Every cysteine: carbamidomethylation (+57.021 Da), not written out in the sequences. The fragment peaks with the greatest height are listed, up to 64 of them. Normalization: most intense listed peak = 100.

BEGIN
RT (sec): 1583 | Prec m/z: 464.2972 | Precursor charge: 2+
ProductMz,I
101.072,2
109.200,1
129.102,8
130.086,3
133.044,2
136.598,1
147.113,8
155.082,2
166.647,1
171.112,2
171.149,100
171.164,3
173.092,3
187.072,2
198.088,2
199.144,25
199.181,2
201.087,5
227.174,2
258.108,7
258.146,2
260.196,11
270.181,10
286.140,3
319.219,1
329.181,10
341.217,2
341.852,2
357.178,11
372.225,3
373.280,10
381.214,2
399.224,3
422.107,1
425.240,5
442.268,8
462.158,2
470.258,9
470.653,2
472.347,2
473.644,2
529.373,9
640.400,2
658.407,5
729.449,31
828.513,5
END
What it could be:
  VVAEGVLIK (near certain, 99%)
Elemental formula: C43H78N10O12
Precursor error: -0.2 ppm
Intensity explained: 81%
Bond coverage: 8 of 8
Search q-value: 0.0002
Protein: LOW QUALITY PROTEIN: complement C3 (LOC106586139, A0A1S3PMF1)
Organism: Salmo salar
Neutral mass: 926.580 Da
Peak identities: 171.149 = a2+, 729.449 = y7+, 199.144 = b2+, 260.196 = y2+, 357.178 = internal VAEG, 373.280 = y3+, 270.181 = b3+, 529.373 = y5+, 129.102 = y1-H2O+, 147.113 = y1+, 258.108 = internal AEG, 828.513 = y8+, 658.407 = y6+, 201.087 = internal AE, 399.224 = b4+, 286.140 = internal EGV, 130.086 = y1-NH3+, 173.092 = internal AE-CO, 640.400 = y6-H2O+, 472.347 = y4+, 381.214 = b4-H2O+, 199.181 = internal LI-CO, 187.072 = internal EG, 227.174 = internal LI, 171.112 = internal VA

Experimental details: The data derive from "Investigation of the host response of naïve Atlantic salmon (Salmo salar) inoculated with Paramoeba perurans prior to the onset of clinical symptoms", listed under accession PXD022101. The biological source of the sample is Salmo salar. Sample conditions: material: blood serum. Peptides were generated by digestion with trypsin. Measured on Q Exactive (HCD).